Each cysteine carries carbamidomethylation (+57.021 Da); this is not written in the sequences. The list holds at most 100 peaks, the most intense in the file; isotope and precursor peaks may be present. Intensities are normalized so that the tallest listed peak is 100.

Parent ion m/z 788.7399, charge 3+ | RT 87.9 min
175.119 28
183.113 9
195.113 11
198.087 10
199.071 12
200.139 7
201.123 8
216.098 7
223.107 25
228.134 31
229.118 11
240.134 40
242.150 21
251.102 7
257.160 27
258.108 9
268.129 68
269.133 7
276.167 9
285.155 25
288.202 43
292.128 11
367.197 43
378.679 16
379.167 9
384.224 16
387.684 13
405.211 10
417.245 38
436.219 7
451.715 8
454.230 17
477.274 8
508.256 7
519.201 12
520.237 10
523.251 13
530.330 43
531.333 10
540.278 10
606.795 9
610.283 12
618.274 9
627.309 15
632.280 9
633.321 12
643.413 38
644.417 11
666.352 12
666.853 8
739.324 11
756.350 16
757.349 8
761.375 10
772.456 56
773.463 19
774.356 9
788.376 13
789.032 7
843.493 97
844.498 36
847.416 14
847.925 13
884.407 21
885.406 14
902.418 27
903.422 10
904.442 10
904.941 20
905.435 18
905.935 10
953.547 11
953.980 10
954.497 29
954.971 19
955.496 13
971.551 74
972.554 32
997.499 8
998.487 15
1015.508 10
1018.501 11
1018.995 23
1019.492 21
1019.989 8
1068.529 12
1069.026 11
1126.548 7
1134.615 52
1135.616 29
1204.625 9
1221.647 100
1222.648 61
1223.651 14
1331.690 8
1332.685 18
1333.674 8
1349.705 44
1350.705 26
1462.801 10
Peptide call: unassigned
Neutral mass: 2363.198 Da

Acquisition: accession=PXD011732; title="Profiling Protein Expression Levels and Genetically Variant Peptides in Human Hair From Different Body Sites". Taxonomy: Homo sapiens. Digestion protease: trypsin. The instrument in this experiment was Q Exactive; ions were fragmented by HCD.